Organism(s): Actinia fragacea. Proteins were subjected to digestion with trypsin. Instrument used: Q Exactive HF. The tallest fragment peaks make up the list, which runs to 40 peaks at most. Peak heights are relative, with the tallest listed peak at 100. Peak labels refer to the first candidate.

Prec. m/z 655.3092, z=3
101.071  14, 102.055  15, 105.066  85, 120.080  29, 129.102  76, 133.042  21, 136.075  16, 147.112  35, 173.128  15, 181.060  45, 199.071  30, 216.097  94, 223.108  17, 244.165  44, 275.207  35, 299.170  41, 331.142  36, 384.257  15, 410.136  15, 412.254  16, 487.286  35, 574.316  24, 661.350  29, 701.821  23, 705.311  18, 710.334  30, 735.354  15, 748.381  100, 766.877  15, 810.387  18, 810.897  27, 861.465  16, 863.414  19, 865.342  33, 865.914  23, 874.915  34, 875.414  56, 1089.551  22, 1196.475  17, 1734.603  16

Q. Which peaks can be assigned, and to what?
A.
m/z 147.112: y1 +K
m/z 275.207: y2 +K
m/z 487.286: y4 +PD
m/z 574.316: y5 +S
m/z 661.350: y6 +S
m/z 748.381: y7 +S
m/z 861.465: y8 +L
m/z 1089.551: y10 +NN
m/z 710.334: y13^2 +NSE
m/z 766.877: y14^2 +L
m/z 810.387: y15^2 +S
m/z 874.915: y16^2 +E
m/z 216.097: b2 +SQ
m/z 129.102: y1-H2O
m/z 701.821: y13-NH3^2
m/z 865.914: y16-H2O^2
m/z 199.071: b2-NH3
m/z 101.071: immonium Q
m/z 102.055: immonium E
m/z 875.414: y16^2 iso1

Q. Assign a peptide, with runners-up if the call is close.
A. SQESLNSENNLSSSPDKK (firm)